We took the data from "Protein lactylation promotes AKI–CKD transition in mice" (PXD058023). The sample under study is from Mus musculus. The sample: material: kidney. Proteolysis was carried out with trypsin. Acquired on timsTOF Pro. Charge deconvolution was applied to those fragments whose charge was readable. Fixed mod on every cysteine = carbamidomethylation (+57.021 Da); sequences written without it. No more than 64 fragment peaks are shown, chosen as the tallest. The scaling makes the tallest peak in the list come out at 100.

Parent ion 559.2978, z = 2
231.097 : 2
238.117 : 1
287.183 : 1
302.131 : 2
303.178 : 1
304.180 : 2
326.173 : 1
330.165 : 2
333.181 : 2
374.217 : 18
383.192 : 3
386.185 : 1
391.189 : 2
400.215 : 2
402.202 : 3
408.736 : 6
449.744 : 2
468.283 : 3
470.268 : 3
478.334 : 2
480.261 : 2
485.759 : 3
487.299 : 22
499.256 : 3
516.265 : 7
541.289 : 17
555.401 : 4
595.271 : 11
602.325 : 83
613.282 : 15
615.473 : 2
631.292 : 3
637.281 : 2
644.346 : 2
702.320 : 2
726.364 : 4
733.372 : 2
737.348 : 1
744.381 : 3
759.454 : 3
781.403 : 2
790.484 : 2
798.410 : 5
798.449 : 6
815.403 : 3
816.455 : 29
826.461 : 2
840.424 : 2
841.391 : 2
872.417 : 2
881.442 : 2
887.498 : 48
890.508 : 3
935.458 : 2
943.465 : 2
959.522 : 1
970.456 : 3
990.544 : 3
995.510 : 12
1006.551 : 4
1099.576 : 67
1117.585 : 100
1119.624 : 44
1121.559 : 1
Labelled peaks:
| m/z | ion |
|---|---|
| 303.178 | y(2) +QR |
| 374.217 | y(3) +A |
| 487.299 | y(4) +L |
| 602.325 | y(5) +D |
| 816.455 | y(6) +K(hib) |
| 408.736 | y(6)²⁺ |
| 887.498 | y(7) +A |
| 231.097 | b(2) +ET |
| 302.131 | b(3) +A |
| 516.265 | b(4) +K(hib) |
| 631.292 | b(5) +D |
| 744.381 | b(6) +L |
| 815.403 | b(7) +A |
| 943.465 | b(8) +Q |
| 470.268 | y(4)-NH3 |
| 798.449 | y(6)-H2O |
| 400.215 | y(6)-NH3²⁺ |
| 613.282 | b(5)-H2O |
| 726.364 | b(6)-H2O |
| 1117.585 | precursor |
| 330.165 | K(hib)D internal |
Proposed sequence: ETAK(hib)DLAQR
Match confidence: 90%
Mods: hydroxyisobutyrylation on K4 | Molecular formula: C46H80N14O18 | Monoisotopic mass: 1116.5775 Da | Precursor error: +3.2 ppm | Share of listed intensity explained: 61% | Cleavages seen: 7 of 8 | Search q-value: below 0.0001 | Taxon: Mus musculus | Precursor neutral mass: 1116.581 Da | Order not shown by the fragments: E1-T2